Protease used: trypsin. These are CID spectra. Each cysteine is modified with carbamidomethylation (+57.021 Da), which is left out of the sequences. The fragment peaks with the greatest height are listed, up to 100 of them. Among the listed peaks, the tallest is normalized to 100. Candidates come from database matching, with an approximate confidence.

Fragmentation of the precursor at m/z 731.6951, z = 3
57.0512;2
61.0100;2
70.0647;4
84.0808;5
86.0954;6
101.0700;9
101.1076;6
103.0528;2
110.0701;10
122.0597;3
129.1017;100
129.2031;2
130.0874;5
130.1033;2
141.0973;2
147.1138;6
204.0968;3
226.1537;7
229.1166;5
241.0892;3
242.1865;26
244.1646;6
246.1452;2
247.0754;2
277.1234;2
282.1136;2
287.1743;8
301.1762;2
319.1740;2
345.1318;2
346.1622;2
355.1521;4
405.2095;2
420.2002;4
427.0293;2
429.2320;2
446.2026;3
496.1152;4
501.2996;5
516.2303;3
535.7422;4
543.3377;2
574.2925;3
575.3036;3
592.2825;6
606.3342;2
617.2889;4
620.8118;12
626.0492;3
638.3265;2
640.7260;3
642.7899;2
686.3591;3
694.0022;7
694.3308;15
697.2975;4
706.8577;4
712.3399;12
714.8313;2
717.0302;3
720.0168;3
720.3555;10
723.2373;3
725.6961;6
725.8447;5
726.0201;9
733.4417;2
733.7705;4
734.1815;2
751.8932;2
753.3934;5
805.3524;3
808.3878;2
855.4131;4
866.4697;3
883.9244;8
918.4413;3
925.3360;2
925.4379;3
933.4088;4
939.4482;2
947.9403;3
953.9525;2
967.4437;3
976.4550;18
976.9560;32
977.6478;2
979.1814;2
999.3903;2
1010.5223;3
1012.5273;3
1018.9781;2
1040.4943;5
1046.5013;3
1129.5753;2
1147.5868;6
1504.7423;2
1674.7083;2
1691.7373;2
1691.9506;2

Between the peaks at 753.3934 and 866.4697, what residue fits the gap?
The peaks are 113.0763 apart, matching leucine or isoleucine (L/I) with residue mass 113.0841.

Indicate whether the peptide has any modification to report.
No, none.

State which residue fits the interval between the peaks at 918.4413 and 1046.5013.
A difference of 128.0600 is observed; it matches glutamine (Q), residue mass 128.0586.

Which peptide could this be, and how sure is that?
1) LKGEMMDLQHGSLFFNTPK	near certain, 99%

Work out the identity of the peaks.
P immonium 70.0647; K-NH3 immonium 84.0808; L/I immonium 86.0954; Q immonium 101.0700; K immonium 101.1076; H immonium 110.0701; y1-H2O 129.1017; y1-NH3 130.0874; y1-H2O isotope 130.1033; y1 147.1138; y2-H2O 226.1537; b2 242.1865; y2 244.1646; int(GSLF) 405.2095; int(KGEM) 446.2026; y10 2+ 574.2925; b10 2+ 592.2825; y5 606.3342; y11 2+ 638.3265; y12-NH3 2+ 686.3591; y18 3+ 694.0022; y18 3+ isotope 694.3308; b13-NH3 2+ 712.3399; precursor-H2O 3+ 725.6961; precursor-NH3 3+ 726.0201; y6 753.3934; b7 805.3524; y7 866.4697; b8 918.4413; y16 2+ 947.9403; y17-H2O 2+ 967.4437; y17 2+ 976.4550; y17 2+ isotope 976.9560; y9 1010.5223; y18 2+ 1040.4943; b9 1046.5013; y10-H2O 1129.5753; y10 1147.5868